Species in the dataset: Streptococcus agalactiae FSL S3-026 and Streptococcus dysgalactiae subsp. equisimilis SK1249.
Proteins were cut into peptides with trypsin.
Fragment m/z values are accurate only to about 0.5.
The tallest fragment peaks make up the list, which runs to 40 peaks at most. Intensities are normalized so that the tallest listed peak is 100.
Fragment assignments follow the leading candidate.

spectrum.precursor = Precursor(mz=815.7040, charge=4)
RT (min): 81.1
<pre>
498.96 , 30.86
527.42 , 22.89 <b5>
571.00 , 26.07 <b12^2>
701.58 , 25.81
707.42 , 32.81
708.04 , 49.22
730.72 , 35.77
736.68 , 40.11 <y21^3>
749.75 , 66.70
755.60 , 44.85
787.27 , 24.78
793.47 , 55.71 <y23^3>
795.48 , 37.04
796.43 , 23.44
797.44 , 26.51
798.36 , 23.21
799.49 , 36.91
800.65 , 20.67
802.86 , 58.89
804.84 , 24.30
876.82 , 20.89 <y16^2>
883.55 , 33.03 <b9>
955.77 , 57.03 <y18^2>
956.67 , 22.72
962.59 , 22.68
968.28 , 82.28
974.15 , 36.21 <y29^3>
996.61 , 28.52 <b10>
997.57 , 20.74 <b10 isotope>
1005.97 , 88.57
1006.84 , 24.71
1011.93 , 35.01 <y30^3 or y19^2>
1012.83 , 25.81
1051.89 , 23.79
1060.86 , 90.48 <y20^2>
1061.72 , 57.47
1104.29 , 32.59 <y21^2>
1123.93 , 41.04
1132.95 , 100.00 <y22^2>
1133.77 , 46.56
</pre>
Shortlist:
1. LNIGETAIAIGSPLGTEYANSVTQGIVSSLKR (90%)
Modifications: none
Molecular formula: C142H239N39O48
Theoretical neutral mass: 3258.7460 Da
Error: +12.5 ppm
Matched intensity: 38%
Measured neutral mass: 3258.787 Da
Order not shown by the fragments: L1-I3, G4-E5, T6-A9, P13-L14, G15-T16, E17-R32